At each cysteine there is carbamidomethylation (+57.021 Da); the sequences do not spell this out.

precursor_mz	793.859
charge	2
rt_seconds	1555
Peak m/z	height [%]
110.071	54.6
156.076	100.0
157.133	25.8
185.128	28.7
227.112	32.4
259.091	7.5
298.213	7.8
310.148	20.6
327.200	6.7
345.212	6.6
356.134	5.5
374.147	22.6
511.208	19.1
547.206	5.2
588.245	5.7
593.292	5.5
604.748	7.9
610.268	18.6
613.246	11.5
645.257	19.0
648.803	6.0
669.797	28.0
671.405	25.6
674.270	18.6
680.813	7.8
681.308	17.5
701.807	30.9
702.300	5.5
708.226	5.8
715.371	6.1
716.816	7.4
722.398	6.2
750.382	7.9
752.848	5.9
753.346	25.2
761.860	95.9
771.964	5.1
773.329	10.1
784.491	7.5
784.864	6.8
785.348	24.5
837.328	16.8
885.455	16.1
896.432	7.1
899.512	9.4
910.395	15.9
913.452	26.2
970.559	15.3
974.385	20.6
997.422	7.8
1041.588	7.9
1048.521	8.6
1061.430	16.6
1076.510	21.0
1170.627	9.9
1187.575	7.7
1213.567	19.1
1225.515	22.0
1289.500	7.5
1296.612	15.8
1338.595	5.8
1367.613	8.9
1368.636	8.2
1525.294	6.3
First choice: ALLNNSHYYHM(ox)AH, 99%
Mods: oxidation on M11 | Formula: C70H99N21O20S | Cleavages seen: 11 of 12 | Protein: Dihydrolipoyl dehydrogenase, mitochondrial (DLD, P09622) | Residues: 90-102 | Protein's organism: Homo sapiens | Residues whose order the peaks leave open: A1-L2
Ions assigned:
156.076 → y1+
227.112 → y2+
374.147 → y3+
511.208 → y4+
674.270 → y5+
837.328 → y6+
974.385 → y7+
1061.430 → y8+
588.245 → y9++
1289.500 → y10+
645.257 → y10++
701.807 → y11++
185.128 → b2+
298.213 → b3+
750.382 → b7+
913.452 → b8+
1076.510 → b9+
1213.567 → b10+
680.813 → b11++
310.148 → y3-CH4SO+
610.268 → y5-CH4SO+
773.329 → y6-CH4SO+
910.395 → y7-CH4SO+
997.422 → y8-CH4SO+
1225.515 → y10-CH4SO+
1338.595 → y11-CH4SO+
669.797 → y11-CH4SO++
896.432 → b8-NH3+
1296.612 → b11-CH4SO+
157.133 → a2+
885.455 → a8+
1048.521 → a9+
761.860 → p-CH4SO++
784.864 → p-H2O++
785.348 → p-NH3++
110.071 → Imm-H

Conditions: The sample was prepared from Homo sapiens. Fragmentation | HCD.